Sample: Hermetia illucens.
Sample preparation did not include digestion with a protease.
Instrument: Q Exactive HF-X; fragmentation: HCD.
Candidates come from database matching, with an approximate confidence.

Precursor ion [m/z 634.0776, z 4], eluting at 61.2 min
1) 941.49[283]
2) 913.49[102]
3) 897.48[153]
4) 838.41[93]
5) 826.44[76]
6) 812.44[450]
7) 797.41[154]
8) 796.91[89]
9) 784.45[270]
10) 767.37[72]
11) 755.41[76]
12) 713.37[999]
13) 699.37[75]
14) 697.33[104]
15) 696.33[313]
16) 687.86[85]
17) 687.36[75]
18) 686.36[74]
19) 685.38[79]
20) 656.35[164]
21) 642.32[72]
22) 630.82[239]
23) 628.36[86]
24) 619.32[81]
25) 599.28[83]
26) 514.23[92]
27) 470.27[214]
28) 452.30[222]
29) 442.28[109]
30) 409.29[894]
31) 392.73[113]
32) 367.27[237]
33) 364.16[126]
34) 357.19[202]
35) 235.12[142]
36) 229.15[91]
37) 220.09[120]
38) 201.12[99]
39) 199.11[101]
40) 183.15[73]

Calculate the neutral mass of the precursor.
Evaluating 4 × (m/z − 1.00728) gives 2532.281 Da.

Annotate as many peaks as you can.
mz,ion
220.09,y2 +SN
599.28,y5 +HEI
696.33,y6 +P
767.37,y7 +A
838.41,y8 +A
796.91,y14++
357.19,b3 +ARE
470.27,b4 +I
656.35,b5 +W
713.37,b6 +G
812.44,b7 +V
941.49,b8 +E
442.28,a4
628.36,a5
685.38,a6
784.45,a7
913.49,a8
199.11,internal PT
201.12,internal IS
235.12,internal PH
364.16,internal PHE
514.23,internal EPTW
642.32,internal PTWEK
755.41,internal PTWEKL

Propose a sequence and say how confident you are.
AREIWGVEPTWEKLAAPHEISN
Match confidence: 99%

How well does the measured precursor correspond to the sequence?
m/z calculated: 634.0763. Resulting error: +2.0 ppm.

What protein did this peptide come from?
Alpha-1,4 glucan phosphorylase (HERILL_LOCUS2642, A0A7R8YRF0), residues 822 to 843.

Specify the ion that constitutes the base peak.
mz=713.37; ion=b6; description=the first 6 residues (AREIWG), charge 1+

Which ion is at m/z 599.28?
That's y5 at m/z 599.28, in other words the last 5 residues (HEISN), charge 1+.